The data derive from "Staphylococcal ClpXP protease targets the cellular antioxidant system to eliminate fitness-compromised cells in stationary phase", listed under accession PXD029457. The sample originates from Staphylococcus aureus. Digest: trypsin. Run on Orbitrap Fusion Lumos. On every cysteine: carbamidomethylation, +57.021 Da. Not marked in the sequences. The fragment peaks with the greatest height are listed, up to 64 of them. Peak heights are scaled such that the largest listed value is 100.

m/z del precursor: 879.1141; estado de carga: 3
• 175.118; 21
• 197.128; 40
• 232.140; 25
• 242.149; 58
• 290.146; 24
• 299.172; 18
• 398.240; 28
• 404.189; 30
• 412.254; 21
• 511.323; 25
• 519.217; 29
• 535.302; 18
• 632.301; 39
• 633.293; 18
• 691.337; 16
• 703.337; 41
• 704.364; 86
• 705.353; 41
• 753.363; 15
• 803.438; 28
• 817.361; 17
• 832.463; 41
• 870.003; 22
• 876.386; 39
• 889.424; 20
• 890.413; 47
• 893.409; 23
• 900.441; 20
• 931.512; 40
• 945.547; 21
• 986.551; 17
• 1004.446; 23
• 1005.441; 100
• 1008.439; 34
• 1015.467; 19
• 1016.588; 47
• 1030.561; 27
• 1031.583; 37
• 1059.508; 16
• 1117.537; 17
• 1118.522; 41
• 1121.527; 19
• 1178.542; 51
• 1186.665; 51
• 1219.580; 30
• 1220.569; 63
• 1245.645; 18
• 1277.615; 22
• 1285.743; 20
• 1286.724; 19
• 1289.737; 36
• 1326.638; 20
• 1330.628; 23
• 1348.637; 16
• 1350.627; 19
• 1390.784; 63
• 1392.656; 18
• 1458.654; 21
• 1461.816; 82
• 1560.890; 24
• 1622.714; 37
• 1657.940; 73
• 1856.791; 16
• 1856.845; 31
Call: YVEEAVASQIETADVVQVPLFN(deam)GR (confidence 85%)
Elemental formula: C117H183N29O40
Mass error: +1.0 ppm
Share of listed intensity explained: 10%
Cleavages seen: 6 of 23
Order not shown by the fragments: Y1-E11, T12-V15, V16-Q17, P19-N22
Identified fragments:
  175.118 y1
  232.140 y2
  704.364 y6
  803.438 y7
  1030.561 y9
  1219.580 b11